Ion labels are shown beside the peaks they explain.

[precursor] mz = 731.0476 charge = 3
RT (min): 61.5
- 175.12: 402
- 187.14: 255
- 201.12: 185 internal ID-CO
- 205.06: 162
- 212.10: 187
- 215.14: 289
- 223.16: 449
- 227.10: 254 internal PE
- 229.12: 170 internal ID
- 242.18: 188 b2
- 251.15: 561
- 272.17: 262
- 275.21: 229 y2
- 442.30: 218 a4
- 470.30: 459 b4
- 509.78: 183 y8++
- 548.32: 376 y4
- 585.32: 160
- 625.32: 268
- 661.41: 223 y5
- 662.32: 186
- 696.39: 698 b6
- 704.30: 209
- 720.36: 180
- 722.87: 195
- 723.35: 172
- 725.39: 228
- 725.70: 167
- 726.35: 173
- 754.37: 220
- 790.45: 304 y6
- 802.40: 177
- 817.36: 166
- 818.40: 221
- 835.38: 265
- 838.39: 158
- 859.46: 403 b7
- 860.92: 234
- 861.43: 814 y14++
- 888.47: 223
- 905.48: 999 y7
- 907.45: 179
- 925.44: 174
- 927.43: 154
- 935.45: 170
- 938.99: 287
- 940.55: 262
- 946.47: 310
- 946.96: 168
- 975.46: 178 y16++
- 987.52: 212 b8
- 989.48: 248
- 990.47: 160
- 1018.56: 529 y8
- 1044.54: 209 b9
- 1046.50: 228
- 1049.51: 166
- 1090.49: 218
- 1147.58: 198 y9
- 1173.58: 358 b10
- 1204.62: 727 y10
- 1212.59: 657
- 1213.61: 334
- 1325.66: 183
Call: KIDLPEYQGEIDEIC[+57.0215]IKK, very strong, 99%
Monoisotopic mass: 2190.1242 Da | Mass error: -1.5 ppm | Explained intensity: 45% | Bonds covered: 12 of 17 | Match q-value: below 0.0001 | Residues the ladder does not order: K1-I2, D3-L4, P5-E6, C15-I16

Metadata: Biological source: Nasonia vitripennis. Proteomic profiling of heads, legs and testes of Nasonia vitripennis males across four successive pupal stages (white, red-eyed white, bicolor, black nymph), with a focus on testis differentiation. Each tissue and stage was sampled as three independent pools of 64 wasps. Enzyme used for proteolysis: trypsin. What were the spectra measured on? Q Exactive HF.